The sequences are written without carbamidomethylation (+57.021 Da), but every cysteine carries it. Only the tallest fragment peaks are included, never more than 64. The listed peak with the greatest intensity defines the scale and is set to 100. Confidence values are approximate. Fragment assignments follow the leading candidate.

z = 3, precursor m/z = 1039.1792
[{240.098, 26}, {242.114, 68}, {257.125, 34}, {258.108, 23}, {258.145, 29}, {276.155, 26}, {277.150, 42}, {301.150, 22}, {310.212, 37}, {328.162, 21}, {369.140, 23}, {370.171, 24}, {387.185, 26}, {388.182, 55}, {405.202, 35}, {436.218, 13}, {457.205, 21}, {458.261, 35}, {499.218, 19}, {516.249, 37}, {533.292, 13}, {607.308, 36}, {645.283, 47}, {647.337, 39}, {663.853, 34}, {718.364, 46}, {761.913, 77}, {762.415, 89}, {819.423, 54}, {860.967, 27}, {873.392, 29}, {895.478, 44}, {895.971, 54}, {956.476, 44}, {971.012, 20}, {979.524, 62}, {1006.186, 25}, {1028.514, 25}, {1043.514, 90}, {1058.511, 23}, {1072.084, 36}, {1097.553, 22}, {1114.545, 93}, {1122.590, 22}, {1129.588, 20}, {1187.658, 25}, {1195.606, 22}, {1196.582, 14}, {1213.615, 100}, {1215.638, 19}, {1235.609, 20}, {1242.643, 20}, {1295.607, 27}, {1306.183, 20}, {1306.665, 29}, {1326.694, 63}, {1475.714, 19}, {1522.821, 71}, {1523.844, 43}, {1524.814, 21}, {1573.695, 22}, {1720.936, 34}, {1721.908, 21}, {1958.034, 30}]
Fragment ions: [(258.145, "b2"), (1114.545, "b10"), (1195.606, "b11-H2O"), (1196.582, "y19++"), (1213.615, "b11")]
Top candidate: (+43.01)-TLNPSPAGWFVQQHPELELM(+15.99)SSFRER
ID confidence: 35%
Close rivals: DIGSKSDPLCVLLQDVGGGSWAELGRTER [5%]; something else [60%]
More than one peptide fits the precursor and some of the fragments.
Observed mass: 3114.516 Da

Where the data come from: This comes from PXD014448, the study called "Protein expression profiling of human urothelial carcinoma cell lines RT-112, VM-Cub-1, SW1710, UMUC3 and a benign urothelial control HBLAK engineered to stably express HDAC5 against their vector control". Source organism: Homo sapiens. Experimental condition: strain: UM-UC-3; material: cultured cells; genotype: empty vector control; health: urothelial carcinoma; medium: DMEM GlutaMAX with 10% fetal calf serum. Proteolysis was carried out with trypsin. These are HCD spectra acquired on Q Exactive.